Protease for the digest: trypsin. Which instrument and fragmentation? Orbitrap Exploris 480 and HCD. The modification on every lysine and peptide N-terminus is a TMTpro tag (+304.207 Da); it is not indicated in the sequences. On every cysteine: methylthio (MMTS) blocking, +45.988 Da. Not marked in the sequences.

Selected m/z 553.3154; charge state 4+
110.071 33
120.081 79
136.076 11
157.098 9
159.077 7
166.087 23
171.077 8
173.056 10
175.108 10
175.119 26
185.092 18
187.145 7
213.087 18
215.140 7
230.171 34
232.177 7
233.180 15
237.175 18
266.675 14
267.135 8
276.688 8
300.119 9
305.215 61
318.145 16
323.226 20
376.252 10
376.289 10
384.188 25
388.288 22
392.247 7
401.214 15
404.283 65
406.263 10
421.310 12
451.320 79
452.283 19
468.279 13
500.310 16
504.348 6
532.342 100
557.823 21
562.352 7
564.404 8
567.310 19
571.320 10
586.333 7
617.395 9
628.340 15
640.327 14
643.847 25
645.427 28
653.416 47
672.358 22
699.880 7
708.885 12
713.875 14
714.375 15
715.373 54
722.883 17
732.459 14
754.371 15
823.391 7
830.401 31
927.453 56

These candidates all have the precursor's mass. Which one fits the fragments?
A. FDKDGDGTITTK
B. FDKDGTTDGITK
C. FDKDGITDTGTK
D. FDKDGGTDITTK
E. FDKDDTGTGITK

(A)
b and y ions with a match: 11 for A, 7 for B, 7 for C, 9 for D and 6 for E.

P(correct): 99%
Peak labels:
120.081 immonium F
276.688 y2 2+
305.215 intact tag
451.320 y1
452.283 b1
500.310 b3 2+
557.823 b4 2+
567.310 b2
586.333 b5 2+
643.847 b6 2+
653.416 y3
672.358 b7 2+
713.875 b8-H2O 2+
714.375 b8-NH3 2+
722.883 b8 2+